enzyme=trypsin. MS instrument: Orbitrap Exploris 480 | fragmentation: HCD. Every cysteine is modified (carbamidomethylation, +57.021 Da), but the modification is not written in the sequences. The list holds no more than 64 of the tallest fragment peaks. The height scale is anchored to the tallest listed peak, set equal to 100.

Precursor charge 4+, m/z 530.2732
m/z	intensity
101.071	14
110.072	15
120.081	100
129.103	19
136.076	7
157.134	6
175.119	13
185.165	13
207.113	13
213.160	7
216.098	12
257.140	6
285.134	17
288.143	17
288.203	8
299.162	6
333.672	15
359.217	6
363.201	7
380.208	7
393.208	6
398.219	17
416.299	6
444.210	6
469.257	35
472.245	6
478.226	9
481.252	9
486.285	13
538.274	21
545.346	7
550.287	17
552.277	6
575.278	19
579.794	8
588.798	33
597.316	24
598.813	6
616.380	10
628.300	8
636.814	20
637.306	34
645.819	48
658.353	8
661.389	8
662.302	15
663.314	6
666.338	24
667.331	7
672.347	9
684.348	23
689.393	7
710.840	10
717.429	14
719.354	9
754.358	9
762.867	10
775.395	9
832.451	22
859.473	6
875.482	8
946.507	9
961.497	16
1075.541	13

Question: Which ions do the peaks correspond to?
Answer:
immonium H: 110.072
immonium F: 120.081
y1: 175.119
a2: 185.165
b2: 213.160
y5^2: 288.143
y3: 363.201
y4: 478.226
b10^2: 550.287
y5: 575.278
b11^2: 598.813
b12^2: 672.347
y7: 775.395

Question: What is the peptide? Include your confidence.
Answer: LVSPNSHHLNPFISPDSTR
Posterior probability: 0.99
Close rivals: nothing close
Probable second peptide in the scan: HFLAQSFNTNEDTAEKLR [z=4] - b2 285.134, y2 288.203, b3 398.219, y3 416.299, b4 469.257, b5 597.316, y5 616.380, b6 684.348, y6 717.429, y7 832.451, y8 961.497, y9 1075.541